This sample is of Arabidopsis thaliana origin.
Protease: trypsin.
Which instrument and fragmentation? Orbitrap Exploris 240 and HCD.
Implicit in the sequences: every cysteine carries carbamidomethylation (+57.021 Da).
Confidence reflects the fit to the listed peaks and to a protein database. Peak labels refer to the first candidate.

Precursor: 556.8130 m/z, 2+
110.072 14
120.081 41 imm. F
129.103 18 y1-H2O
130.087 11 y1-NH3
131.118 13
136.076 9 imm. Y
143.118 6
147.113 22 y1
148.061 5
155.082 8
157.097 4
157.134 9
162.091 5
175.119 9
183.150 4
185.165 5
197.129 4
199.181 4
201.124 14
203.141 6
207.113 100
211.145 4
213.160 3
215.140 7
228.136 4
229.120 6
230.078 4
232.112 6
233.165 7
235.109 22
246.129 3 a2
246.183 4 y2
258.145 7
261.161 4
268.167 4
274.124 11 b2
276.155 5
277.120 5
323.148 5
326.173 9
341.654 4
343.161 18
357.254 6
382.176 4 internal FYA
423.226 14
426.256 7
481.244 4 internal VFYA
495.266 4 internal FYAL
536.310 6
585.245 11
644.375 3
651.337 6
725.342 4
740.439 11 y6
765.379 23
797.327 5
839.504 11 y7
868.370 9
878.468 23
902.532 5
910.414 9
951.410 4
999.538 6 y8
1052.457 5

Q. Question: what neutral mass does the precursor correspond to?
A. Result 1111.611 Da; calc: (m/z − 1.00728) × 2.

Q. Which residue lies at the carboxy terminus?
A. It is lysine (K).

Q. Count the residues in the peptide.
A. Its length is 9 residues.

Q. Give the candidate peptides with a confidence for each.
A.
1) ICVFYALVK | almost certain, 99%